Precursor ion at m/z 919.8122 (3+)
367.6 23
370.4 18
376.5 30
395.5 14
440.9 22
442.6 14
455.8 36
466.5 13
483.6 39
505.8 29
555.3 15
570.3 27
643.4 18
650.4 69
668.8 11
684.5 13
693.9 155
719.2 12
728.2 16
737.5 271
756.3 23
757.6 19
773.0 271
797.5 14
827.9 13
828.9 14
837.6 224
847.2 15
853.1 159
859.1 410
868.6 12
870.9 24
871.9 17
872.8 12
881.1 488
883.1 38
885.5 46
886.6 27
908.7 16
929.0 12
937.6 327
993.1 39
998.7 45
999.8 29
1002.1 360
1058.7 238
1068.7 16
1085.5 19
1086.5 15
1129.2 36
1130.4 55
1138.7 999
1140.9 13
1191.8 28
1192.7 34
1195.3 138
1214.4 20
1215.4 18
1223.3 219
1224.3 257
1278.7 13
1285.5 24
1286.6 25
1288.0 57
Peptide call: LAQGIC(+57.02)LELSEASSC(+57.02)EEFK(+229.16)K(+229.16) (0.99)
Molecular formula: C113[13C]8H199N27[15N]2O39S2; Monoisotopic mass: 2756.4130 Da; Mass error: +0.6 ppm; Matched intensity: 27%; Stretches of unproven order: L1-Q3, G4-I5, C6-E8, S10-C15
Marked peaks: y1 376.5; y2²⁺ 367.6; y3²⁺ 440.9; y5 1138.7; y17²⁺ 1223.3; b5 483.6; b8 885.5; b9 998.7; b19²⁺ 1191.8; y15-H2O²⁺ 1129.2; b8 M+1 886.6; b9 M+1 999.8

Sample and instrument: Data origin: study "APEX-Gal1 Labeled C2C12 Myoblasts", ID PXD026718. The sample comes from Mus musculus. Sample conditions: strain: C2C12; material: myoblast cells; treatment: APEX-galectin-1 proximity labeling; extract: streptavidin enrichment of biotinylated proteins. Enzyme: trypsin. Data were collected with CID fragmentation on Orbitrap Fusion. The fragment scans are low resolution (about ±0.5 m/z).